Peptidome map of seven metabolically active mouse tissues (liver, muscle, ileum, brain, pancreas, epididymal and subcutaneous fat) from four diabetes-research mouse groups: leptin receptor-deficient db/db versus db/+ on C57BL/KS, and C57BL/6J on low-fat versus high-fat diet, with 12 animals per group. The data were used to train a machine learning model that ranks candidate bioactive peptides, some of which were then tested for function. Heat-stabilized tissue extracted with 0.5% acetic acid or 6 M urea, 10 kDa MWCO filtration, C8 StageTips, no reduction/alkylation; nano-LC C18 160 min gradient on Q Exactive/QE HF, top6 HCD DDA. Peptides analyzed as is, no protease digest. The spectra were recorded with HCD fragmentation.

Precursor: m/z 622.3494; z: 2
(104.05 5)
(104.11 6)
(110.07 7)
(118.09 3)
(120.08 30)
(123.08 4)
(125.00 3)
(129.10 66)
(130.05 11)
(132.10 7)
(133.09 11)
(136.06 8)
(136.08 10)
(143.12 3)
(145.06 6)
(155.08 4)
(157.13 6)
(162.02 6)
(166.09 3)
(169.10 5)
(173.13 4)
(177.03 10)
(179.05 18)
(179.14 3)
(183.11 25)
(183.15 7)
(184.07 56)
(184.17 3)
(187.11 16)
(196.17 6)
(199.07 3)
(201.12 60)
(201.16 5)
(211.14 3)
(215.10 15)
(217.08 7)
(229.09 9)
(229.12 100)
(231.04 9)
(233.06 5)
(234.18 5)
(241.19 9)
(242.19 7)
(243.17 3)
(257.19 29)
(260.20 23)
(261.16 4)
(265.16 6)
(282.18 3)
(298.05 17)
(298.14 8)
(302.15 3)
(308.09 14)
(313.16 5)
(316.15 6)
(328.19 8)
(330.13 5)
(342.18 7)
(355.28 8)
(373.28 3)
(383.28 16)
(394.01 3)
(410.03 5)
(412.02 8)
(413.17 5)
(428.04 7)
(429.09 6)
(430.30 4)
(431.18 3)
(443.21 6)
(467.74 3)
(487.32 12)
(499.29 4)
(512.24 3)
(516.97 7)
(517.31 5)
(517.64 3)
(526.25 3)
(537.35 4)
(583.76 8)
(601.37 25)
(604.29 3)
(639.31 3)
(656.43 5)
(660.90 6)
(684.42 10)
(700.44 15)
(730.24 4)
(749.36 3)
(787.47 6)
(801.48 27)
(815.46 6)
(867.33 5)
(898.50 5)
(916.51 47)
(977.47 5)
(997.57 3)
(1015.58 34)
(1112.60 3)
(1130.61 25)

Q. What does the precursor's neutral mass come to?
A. Neutral mass: 1242.684 Da; formula: (m/z − 1.00728) × 2.

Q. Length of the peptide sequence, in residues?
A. Peptide length = 12 residues.

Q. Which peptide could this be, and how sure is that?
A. IDVDTVNGGLKL - 99%

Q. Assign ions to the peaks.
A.
* 132.10 = y1
* 201.12 = a2
* 229.09 = internal NGG
* 229.12 = b2
* 242.19 = y2-H2O
* 243.17 = y2-NH3
* 260.20 = y2
* 298.14 = internal VDT-H2O
* 316.15 = internal VDT
* 328.19 = b3
* 330.13 = internal DVD
* 342.18 = internal NGGL
* 373.28 = y3
* 430.30 = y4
* 431.18 = internal DVDT
* 443.21 = b4
* 487.32 = y5
* 499.29 = y10-H2O^2+
* 526.25 = b5-H2O
* 601.37 = y6
* 700.44 = y7
* 801.48 = y8
* 898.50 = y9-H2O
* 916.51 = y9
* 997.57 = y10-H2O
* 1015.58 = y10
* 1112.60 = b11
* 1130.61 = y11

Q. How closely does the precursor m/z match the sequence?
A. The error is +1.8 ppm, given a calculated m/z of 622.3483.

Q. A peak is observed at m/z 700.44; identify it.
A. Assignment for m/z 700.44: y7, i.e. the last 7 residues (VNGGLKL), charge 1+.

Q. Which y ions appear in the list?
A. y1, y2, y3, y4, y5, y6, y7, y8, y9, y10 and y11.

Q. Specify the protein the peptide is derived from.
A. Methanethiol oxidase (Selenbp1, P17563), residues 427 to 438.